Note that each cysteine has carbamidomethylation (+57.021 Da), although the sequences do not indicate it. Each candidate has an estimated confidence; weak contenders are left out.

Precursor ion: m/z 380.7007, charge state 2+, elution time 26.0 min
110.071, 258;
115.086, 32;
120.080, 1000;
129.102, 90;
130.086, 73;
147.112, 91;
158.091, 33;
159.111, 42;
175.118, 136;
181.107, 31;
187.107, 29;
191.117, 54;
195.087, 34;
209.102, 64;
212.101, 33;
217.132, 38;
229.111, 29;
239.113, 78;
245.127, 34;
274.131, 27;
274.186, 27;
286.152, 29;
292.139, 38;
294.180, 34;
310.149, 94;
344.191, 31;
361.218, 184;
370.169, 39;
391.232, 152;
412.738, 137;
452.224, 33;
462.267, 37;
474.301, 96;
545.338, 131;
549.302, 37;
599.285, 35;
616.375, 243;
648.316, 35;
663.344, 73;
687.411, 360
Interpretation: PNSAPFK
Conf.: 0.99
Molecular formula: C35H53N9O10; Precursor error: -6.2 ppm; Explained intensity: 41%; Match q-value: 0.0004; Measured neutral mass: 759.387 Da; Cleavage: one end was not made by the enzyme; Order not fixed by the main ion series: none
Peak annotations:
110.071, 258 "?";
115.086, 32 "?";
120.080, 1000 "imm(F)";
129.102, 90 "y1-H2O";
130.086, 73 "y1-NH3";
147.112, 91 "y1";
158.091, 33 "?";
159.111, 42 "?";
175.118, 136 "?";
181.107, 31 "?";
187.107, 29 "?";
191.117, 54 "?";
195.087, 34 "?";
209.102, 64 "?";
212.101, 33 "b2";
217.132, 38 "?";
229.111, 29 "?";
239.113, 78 "?";
245.127, 34 "?";
274.131, 27 "?";
274.186, 27 "?";
286.152, 29 "?";
292.139, 38 "?";
294.180, 34 "y2";
310.149, 94 "?";
344.191, 31 "?";
361.218, 184 "?";
370.169, 39 "b4";
391.232, 152 "y3";
412.738, 137 "?";
452.224, 33 "?";
462.267, 37 "y4";
474.301, 96 "?";
545.338, 131 "?";
549.302, 37 "y5";
599.285, 35 "?";
616.375, 243 "?";
648.316, 35 "?";
663.344, 73 "y6";
687.411, 360 "?"

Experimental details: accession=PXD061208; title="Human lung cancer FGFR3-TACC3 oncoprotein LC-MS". The sample was sourced from Homo sapiens. The protease here was trypsin. Measured on Orbitrap Exploris 480 (HCD).